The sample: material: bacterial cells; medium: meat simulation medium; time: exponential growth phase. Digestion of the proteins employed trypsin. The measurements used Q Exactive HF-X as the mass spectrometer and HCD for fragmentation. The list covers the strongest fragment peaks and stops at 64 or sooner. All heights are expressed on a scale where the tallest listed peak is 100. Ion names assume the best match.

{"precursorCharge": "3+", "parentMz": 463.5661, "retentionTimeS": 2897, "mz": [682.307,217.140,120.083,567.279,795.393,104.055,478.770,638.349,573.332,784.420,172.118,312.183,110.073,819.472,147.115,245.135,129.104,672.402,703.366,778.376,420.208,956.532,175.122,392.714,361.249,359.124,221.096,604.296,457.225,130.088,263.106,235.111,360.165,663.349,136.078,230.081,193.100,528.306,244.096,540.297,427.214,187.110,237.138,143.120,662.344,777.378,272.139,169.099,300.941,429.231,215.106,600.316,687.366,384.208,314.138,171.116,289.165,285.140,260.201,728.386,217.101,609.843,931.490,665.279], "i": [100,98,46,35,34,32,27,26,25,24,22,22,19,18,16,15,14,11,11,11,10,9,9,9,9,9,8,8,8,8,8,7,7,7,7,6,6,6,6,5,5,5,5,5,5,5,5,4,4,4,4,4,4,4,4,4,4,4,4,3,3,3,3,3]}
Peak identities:
175.122 → y1 +R
312.183 → y2 +H
427.214 → y3 +D
540.297 → y4 +I
687.366 → y5 +F
784.420 → y6 +P
392.714 → y6(2+)
931.490 → y7 +F
215.106 → b2 +VD
187.110 → a2
110.073 → imm. H
120.083 → imm. F
Likeliest peptide: VDNEFPFIDHR [0.99]
Mods: none
Chemical formula: C63H89N17O19
Theoretical neutral mass: 1387.6521 Da
Mass error: +17.6 ppm
Explained intensity: 18%
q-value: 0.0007
Protein: PD-(D/E)XK motif protein (MX635_10175, A0AAW8REZ8)
Position in protein: 265-275
Measured neutral mass: 1387.676 Da
Likely also present: IGYVHFVPDTLK (3+, m/z 463.60): y1 147.115, b2 171.116, y2 260.201, y3 361.249, y5 573.332, y6 672.402, y7 819.472, y8 956.532